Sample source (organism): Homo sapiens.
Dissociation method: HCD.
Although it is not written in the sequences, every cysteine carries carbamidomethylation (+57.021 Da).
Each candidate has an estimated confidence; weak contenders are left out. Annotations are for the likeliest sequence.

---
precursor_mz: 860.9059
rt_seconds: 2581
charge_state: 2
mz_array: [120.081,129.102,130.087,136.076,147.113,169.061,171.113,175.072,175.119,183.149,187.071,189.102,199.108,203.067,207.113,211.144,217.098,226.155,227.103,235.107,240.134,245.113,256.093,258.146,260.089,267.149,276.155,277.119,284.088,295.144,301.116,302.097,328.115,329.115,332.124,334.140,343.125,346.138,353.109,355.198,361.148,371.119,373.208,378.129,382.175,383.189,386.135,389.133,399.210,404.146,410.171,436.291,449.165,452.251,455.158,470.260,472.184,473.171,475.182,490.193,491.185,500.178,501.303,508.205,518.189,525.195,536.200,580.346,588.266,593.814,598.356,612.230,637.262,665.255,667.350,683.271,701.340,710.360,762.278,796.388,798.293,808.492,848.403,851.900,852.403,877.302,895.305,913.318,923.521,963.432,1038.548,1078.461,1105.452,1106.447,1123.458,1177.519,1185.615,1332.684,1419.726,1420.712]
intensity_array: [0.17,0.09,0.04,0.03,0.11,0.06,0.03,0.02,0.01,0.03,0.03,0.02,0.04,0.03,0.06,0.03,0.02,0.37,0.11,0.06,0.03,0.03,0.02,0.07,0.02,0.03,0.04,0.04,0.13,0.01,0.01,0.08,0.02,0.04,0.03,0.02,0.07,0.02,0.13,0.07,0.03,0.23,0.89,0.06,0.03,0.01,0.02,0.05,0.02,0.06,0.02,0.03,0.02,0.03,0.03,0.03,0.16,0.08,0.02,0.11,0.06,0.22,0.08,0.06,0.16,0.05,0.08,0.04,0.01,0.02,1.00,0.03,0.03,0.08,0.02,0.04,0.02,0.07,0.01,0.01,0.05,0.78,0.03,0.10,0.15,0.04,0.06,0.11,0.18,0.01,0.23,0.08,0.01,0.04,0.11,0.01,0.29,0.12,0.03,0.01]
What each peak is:
  120.081 F immonium
  129.102 y1-H2O
  130.087 y1-NH3
  147.113 y1
  169.061 b2-H2O
  175.072 int DS-CO
  183.149 int PI-CO
  187.071 b2
  199.108 int PE-CO
  203.067 int DS
  207.113 int SF-CO
  211.144 int PI
  217.098 int SF-H2O
  226.155 int PK
  227.103 int PE
  235.107 int SF
  258.146 y2-H2O
  260.089 int GDS
  267.149 int FF-CO
  276.155 y2
  284.088 b3-H2O
  295.144 int FF
  302.097 b3
  328.115 int DDP
  355.198 y3-H2O
  371.119 b4-H2O
  373.208 y3
  378.129 int FDD
  382.175 int SFF
  389.133 b4
  410.171 int FFD
  436.291 int PIPK
  452.251 int PKPE
  475.182 int FDDP
  501.303 y4
  508.205 a5
  518.189 b5-H2O
  525.195 int FFDD
  536.200 b5
  580.346 y5-H2O
  598.356 y5
  665.255 b6-H2O
  683.271 b6
  710.360 y12^2+
  796.388 y14^2+
  798.293 b7
  808.492 y7
  851.900 precursor-H2O^2+
  852.403 precursor-H2O^2+ isotope
  895.305 b8-H2O
  913.318 b8
  923.521 y8
  1038.548 y9
  1105.452 b10-H2O
  1123.458 b10
  1185.615 y10
  1332.684 y11
  1419.726 y12
Peptide: EGDSFFDDPIPKPEK
Match confidence: 99%
Modifications: none
Formula: C78H113N17O27
Monoisotopic mass: 1719.7992 Da
Precursor mass error: -1.1 ppm
Bond coverage: 13 of 14
Source protein: Centrosomal protein 43 (CEP43, O95684)
Species: Homo sapiens
Measured neutral mass: 1719.797 Da
Order not shown by the fragments: P9-I10